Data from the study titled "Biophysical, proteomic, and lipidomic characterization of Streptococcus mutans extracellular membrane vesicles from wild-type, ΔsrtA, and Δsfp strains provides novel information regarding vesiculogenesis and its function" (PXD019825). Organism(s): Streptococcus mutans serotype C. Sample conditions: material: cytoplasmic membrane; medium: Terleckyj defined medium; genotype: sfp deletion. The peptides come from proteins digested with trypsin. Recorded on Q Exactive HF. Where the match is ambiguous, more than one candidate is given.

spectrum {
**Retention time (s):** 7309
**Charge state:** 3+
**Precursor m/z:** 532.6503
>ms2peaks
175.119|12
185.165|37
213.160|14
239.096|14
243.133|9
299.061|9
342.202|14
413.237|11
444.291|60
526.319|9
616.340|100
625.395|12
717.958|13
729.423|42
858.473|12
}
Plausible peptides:
1) IVLEVALELGDGLVR 99%
Molecular formula: C72H126N18O22
Intensity explained: 88%
Backbone bonds with an ion: 7 of 14
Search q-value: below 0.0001
Measured neutral mass: 1594.929 Da
Assignments:
- 175.119: y1
- 185.165: a2
- 213.160: b2
- 243.133: int LE
- 342.202: int VLE
- 413.237: int LEVA
- 444.291: y4
- 616.340: y6
- 625.395: b6
- 729.423: y7
- 858.473: y8